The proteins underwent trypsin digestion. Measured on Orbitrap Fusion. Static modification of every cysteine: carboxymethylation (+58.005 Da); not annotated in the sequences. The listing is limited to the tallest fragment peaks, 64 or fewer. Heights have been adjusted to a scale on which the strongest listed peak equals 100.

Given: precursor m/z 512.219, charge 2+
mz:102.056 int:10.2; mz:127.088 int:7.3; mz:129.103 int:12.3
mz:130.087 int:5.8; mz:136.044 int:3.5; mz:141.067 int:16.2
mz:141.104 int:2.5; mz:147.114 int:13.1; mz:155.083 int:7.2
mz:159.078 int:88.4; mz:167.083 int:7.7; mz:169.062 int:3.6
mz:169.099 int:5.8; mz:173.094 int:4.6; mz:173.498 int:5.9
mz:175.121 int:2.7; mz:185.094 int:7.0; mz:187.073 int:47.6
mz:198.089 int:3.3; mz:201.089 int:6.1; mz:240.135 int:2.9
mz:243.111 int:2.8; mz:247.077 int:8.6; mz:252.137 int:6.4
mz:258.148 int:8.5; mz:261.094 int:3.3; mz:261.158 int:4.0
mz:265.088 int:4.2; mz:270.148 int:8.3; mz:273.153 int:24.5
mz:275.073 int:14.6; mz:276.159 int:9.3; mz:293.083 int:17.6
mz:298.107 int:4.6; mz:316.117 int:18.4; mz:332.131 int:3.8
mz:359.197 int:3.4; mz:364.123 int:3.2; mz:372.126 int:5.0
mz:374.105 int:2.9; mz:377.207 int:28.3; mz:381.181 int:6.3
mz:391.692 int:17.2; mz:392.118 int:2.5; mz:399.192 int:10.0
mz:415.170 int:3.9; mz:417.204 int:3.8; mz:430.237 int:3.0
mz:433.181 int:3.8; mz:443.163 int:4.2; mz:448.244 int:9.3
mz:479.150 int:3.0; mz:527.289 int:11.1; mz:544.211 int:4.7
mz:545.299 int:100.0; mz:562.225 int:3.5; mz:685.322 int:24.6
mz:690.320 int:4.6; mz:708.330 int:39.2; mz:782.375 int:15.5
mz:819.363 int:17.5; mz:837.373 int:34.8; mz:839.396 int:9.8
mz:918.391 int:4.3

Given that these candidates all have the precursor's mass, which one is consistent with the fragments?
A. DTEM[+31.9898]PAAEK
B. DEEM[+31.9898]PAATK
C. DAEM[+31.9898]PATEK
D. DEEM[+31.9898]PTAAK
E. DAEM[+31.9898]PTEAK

C

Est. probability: 0.90
Peaks accounted for:
545.299	y5
159.078	a2
187.073	b2
708.330	y6
837.373	y7
377.207	y3
273.153	y5++
316.117	b3
293.083	int(EM[+31.9898])
819.363	y7-H2O
275.073	int(EM[+31.9898]-H2O)
147.114	y1
129.103	y1-H2O
527.289	y5-H2O
102.056	imm E
399.192	int(PATE)
276.159	y2
448.244	y4
258.148	y2-H2O
270.148	int(PAT)
155.083	int(AT-H2O)
252.137	int(PAT-H2O)
201.089	int(AE)
169.099	int(PA)
130.087	y1-NH3
690.320	y6-H2O
173.094	int(AT)
298.107	b3-H2O
265.088	int(EM[+31.9898]-CO)
332.131	int(M[+31.9898]PA)
433.181	int(M[+31.9898]PAT)
169.062	b2-H2O
359.197	y3-H2O
261.094	int(M[+31.9898]P)
364.123	int(AEM[+31.9898])
430.237	y4-H2O
479.150	b4
141.104	int(PA-CO)